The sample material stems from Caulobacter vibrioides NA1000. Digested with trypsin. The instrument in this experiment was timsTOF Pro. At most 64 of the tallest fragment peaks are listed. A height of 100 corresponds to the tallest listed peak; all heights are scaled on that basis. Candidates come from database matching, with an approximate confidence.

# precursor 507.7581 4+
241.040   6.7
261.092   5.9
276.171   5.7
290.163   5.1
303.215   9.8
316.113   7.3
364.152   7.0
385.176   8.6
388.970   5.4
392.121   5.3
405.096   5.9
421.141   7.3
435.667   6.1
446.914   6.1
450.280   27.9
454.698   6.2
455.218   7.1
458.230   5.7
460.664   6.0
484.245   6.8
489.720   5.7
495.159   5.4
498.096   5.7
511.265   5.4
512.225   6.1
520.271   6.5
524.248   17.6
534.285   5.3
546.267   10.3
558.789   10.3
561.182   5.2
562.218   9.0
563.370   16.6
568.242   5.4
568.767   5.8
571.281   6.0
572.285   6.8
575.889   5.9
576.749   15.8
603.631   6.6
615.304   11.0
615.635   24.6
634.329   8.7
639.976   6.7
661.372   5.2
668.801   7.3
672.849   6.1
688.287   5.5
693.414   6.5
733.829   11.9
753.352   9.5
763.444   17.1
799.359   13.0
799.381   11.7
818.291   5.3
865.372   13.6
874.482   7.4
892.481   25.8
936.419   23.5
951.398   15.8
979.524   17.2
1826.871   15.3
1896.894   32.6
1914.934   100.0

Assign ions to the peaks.
1914.934 = y16, 1896.894 = y16-18, 450.280 = y3, 892.481 = y7, 979.524 = y8, 763.444 = y6, 563.370 = y4, 1826.871 = y15-17, 615.304 = y15^3+, 558.789 = y9^2+, 303.215 = y2, 874.482 = y7-18, 316.113 = int(AED), 668.801 = b12^2+, 572.285 = y14^3+, 568.767 = b10^2+, 276.171 = int(FK)

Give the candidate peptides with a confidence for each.
LAEDRTPEHSEAELFKR (confidence 0.99)

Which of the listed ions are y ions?
y2, y3, y4, y6, y7, y8, y9, y14, y15 and y16.

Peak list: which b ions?
b10 and b12.